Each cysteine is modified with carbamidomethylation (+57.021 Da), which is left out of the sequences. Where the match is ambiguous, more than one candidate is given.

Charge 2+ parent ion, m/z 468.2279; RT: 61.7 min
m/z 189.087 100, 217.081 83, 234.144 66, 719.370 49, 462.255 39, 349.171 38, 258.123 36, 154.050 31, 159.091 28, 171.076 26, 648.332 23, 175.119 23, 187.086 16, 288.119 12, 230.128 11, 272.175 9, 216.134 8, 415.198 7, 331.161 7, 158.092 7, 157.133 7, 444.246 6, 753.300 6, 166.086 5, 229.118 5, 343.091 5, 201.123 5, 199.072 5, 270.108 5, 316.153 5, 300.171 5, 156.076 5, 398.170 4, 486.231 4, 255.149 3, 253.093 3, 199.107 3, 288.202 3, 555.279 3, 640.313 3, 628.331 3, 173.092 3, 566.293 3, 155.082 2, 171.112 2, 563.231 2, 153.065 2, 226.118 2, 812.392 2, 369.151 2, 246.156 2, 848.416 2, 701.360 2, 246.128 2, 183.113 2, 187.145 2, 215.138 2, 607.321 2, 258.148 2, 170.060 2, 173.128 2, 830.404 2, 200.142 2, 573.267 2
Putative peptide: SEAWLDSK
Probability: 0.99
Lower-ranked matches: none in contention
Modified residues: none; Chemical formula: C41H62N10O15; Calculated mass: 934.4396 Da; Mass error: +1.7 ppm; Matched intensity: 73%; Cleavages seen: 6 of 7; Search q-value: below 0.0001; Source protein: DUF2852 domain-containing protein (SPO2567, Q5LQC5); Position in protein: 20-27; Order not shown by the fragments: S7-K8
Fragment ions: 159.091 is Imm-W, 189.087 is a2, 199.072 is b2-18, 201.123 is int(LD-28), 216.134 is y2-18, 217.081 is b2, 229.118 is int(LD), 230.128 is int(AW-28), 234.144 is y2, 258.123 is int(AW), 270.108 is b3-18, 272.175 is int(WL-28), 288.119 is b3, 300.171 is int(WL), 331.161 is y3-18, 349.171 is y3, 415.198 is int(WLD), 444.246 is y4-18, 462.255 is y4, 486.231 is int(AWLD), 648.332 is y5, 701.360 is y6-18, 719.370 is y6, 830.404 is y7-18, 848.416 is y7

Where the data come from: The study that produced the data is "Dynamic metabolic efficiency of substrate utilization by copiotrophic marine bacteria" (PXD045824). Species listed for the study: Alteromonas macleodii and Ruegeria pomeroyi DSS-3. Recorded for this sample: strain: DSS-3; material: cells; medium: acetate. Digestion of the proteins employed trypsin. Data acquired on Orbitrap Fusion.